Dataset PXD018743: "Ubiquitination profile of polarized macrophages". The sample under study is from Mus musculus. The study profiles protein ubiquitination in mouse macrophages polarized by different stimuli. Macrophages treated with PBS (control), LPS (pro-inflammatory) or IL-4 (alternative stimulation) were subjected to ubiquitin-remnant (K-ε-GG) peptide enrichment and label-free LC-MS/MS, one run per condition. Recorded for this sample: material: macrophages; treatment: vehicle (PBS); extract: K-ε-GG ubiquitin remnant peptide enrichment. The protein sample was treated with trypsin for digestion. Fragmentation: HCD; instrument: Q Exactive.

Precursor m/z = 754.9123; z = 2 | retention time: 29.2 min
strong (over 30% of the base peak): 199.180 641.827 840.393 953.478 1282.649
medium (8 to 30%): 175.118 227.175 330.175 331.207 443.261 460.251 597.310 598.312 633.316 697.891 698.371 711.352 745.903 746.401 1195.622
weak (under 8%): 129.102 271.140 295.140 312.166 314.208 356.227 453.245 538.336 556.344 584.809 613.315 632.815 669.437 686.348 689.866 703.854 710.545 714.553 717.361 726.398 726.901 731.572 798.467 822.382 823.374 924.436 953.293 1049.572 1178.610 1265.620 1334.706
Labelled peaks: y1 at 175.118, a2 at 199.180, b2 at 227.175, SK[GG]-H2O internal at 312.166, b3 at 314.208, SK[GG] internal at 330.175, y3 at 331.207, K[GG]I internal at 356.227, ISK[GG] internal at 443.261, y4 at 460.251, b4-H2O at 538.336, b4 at 556.344, y5 at 597.310, y9²⁺ at 598.312, y10-NH3²⁺ at 633.316, y10²⁺ at 641.827, y11²⁺ at 698.371, y6 at 711.352, precursor-H2O²⁺ at 745.903, precursor-NH3²⁺ at 746.401, b6 at 798.467, y7-H2O at 822.382, y7-NH3 at 823.374, y7 at 840.393, y8 at 953.478, b8 at 1049.572, b9 at 1178.610, y9 at 1195.622, y10-NH3 at 1265.620, y10 at 1282.649, b11 at 1334.706
Possible peptides:
* IISK[GG]IENHEGVR, probability 99%
Modified residues: a diglycine remnant of ubiquitin on K4
Precursor error: -0.4 ppm
Bonds covered: 10 of 11
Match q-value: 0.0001
Measured neutral mass: 1507.810 Da
Residues the ladder does not order: G10-V11